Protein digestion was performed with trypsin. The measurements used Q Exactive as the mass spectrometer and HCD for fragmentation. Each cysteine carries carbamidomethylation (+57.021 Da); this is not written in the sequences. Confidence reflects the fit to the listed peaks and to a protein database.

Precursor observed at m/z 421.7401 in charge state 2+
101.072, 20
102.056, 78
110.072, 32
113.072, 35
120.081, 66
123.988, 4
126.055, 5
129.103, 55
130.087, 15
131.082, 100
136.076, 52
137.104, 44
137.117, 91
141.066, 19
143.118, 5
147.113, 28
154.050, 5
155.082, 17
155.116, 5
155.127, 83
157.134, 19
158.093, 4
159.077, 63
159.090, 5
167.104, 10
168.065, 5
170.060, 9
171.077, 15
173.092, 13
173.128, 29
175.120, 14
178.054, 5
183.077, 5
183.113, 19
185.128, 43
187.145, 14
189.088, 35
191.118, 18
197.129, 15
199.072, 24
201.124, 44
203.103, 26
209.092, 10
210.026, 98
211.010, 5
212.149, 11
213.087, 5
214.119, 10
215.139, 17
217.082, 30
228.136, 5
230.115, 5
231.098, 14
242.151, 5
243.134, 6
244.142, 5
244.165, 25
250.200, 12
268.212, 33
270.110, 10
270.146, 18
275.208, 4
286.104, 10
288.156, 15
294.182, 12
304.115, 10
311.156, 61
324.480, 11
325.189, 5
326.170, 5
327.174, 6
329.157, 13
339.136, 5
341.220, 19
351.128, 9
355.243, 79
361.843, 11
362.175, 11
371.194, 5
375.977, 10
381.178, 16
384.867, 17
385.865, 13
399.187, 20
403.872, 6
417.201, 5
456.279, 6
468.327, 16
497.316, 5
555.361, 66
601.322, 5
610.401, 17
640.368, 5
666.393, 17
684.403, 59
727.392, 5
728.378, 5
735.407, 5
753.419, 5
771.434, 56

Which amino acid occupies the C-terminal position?
Lysine, i.e. K.

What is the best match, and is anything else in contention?
ASESISLK[Label:13C(6)15N(2)], almost certain

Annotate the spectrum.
[(102.056, "imm. E"), (131.082, "a2"), (137.117, "y1-H2O"), (141.066, "b2-H2O"), (155.127, "y1"), (159.077, "b2"), (250.200, "y2-H2O"), (268.212, "y2"), (270.110, "b3-H2O"), (270.146, "internal-SIS-H2O"), (286.104, "internal-SES-H2O"), (288.156, "internal-SIS"), (304.115, "internal-SES"), (355.243, "y3"), (417.201, "internal-SESI"), (468.327, "y4"), (555.361, "y5"), (666.393, "y6-H2O"), (684.403, "y6"), (753.419, "y7-H2O"), (771.434, "y7")]

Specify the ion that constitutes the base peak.
m/z 131.082 is a2: the first 2 residues (AS), charge 1+, minus CO.